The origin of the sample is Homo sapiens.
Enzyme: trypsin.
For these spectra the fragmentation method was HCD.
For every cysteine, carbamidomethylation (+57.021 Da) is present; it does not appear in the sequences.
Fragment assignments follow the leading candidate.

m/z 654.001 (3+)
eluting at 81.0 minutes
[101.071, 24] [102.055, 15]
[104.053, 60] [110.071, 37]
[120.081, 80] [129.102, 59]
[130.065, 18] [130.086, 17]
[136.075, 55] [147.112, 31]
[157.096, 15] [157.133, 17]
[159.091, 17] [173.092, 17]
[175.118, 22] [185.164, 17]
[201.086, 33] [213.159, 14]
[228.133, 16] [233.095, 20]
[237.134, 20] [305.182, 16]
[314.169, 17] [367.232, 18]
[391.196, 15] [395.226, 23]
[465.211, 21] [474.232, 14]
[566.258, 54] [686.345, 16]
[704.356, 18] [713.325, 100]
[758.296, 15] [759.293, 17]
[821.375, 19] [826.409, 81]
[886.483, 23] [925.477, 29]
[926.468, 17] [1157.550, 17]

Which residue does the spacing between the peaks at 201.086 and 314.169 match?
The residue mass of leucine or isoleucine (L/I) is 113.084, which matches the gap of 113.083.

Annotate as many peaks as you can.
y1+ +K 147.112; y3+ +SA 305.182; y4+ +C 465.211; y5+ +T 566.258; y6+ +F 713.325; y7+ +I 826.409; y8+ +V 925.477; b2+ +EA 201.086; b3+ +L 314.169; b6+ +VQY 704.356; y1-H2O+ 129.102; y1-NH3+ 130.086; b4-H2O+ 395.226; b6-H2O+ 686.345; a1+ 102.055; a2+ 173.092; int LV-CO 185.164; int LV 213.159; int VQ 228.133; int TM 233.095; int VQY 391.196; Q immonium 101.071; M immonium 104.053; F immonium 120.081; Y immonium 136.075

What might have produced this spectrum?
#1 EALVQYVTMVIFTCSAK: 99%

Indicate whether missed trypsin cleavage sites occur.
None were missed.

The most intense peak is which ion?
Ion y6+ is the peak at m/z 713.325: the last 6 residues (FTCSAK), charge 1+.